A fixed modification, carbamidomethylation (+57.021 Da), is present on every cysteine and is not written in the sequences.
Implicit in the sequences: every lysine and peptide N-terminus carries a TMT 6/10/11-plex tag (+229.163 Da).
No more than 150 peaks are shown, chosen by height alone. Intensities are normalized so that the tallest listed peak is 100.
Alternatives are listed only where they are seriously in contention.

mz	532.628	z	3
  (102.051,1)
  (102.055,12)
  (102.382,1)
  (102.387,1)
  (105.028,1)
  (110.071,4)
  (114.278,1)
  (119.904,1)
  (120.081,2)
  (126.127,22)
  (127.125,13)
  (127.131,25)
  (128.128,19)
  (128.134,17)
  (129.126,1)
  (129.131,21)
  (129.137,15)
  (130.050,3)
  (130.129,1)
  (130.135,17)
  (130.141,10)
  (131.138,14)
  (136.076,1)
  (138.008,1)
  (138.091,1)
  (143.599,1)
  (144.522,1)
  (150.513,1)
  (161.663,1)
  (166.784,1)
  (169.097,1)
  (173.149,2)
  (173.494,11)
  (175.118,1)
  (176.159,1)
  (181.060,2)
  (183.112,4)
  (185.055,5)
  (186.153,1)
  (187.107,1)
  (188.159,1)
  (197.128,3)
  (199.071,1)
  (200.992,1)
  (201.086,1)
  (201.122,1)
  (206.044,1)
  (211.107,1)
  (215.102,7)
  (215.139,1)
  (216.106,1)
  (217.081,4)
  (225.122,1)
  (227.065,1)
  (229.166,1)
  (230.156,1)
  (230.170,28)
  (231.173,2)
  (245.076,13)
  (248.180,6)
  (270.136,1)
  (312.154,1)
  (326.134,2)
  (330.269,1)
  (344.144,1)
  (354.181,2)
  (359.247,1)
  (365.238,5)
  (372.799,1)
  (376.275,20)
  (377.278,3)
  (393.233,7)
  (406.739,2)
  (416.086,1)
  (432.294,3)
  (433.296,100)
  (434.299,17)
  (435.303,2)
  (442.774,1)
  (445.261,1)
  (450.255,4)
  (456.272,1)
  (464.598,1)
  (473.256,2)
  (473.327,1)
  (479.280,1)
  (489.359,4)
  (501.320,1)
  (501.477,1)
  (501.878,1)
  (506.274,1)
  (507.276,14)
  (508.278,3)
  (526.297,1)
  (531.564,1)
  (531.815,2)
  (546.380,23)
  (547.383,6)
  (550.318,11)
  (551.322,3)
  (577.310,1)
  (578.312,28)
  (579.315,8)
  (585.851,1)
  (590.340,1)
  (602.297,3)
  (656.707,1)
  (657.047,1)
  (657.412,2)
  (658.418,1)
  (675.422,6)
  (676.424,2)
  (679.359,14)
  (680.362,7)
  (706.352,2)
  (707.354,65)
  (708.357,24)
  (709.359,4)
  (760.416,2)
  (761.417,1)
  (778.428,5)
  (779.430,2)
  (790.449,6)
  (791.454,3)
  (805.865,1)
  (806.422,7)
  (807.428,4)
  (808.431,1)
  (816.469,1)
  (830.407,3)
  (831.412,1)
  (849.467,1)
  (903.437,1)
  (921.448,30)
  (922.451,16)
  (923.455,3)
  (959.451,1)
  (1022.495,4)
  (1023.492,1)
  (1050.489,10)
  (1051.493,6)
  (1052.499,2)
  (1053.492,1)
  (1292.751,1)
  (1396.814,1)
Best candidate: YGGAEVDELGK - firm
Modifications: only the fixed ones
Chemical formula: C65[13C]8H116N14[15N]2O23
Monoisotopic mass: 1594.8608 Da
Bonds covered: 10 of 10
From protein: Phosphatidylethanolamine-binding protein 1 (PEBP1, A0A8D1IYQ4)
Location: 29-39
Taxon: Sus scrofa
Measured neutral mass: 1594.862 Da
Order taken from the database: none
Fragment ions: 102.055 immonium E, 126.127 reporter ion, 127.125 reporter ion, 127.131 reporter ion, 128.128 reporter ion, 128.134 reporter ion, 129.126 reporter ion, 129.131 reporter ion, 129.137 reporter ion, 130.129 reporter ion, 130.135 reporter ion, 130.141 reporter ion, 131.138 reporter ion, 136.076 immonium Y, 187.107 int(VD-CO), 201.086 int(AE), 215.102 int(VD), 216.106 int(VD) iso1, 217.081 int(DE-CO), 227.065 int(DE-H2O), 230.170 cleaved tag, 231.173 cleaved tag iso1, 245.076 int(DE), 326.134 int(EVD-H2O), 344.144 int(EVD), 359.247 y(1)-NH3, 365.238 a(1), 376.275 y(1), 377.278 y(1) iso1, 393.233 b(1), 433.296 y(2), 434.299 y(2) iso1, 435.303 y(2) iso2, 445.261 y(6)^2, 450.255 b(2), 479.280 a(3), 507.276 b(3), 508.278 b(3) iso1, 546.380 y(3), 547.383 y(3) iso1, 550.318 a(4), 551.322 a(4) iso1, 578.312 b(4), 579.315 b(4) iso1, 657.412 y(4)-H2O, 658.418 y(4)-H2O iso1, 675.422 y(4), 676.424 y(4) iso1, 679.359 a(5), 680.362 a(5) iso1, 707.354 b(5), 708.357 b(5) iso1, 709.359 b(5) iso2, 778.428 a(6), 779.430 a(6) iso1, 790.449 y(5), 791.454 y(5) iso1, 806.422 b(6), 807.428 b(6) iso1, 808.431 b(6) iso2, 903.437 b(7)-H2O, 921.448 b(7), 922.451 b(7) iso1, 923.455 b(7) iso2, 1022.495 a(8), 1023.492 a(8) iso1, 1050.489 b(8), 1051.493 b(8) iso1, 1052.499 b(8) iso2

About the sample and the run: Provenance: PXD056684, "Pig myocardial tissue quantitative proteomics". Sampled organism(s): Sus scrofa domesticus. Sample conditions: strain: Large White; material: myocardial tissue. The digestion used trypsin. The measurements used Orbitrap Fusion as the mass spectrometer and HCD for fragmentation.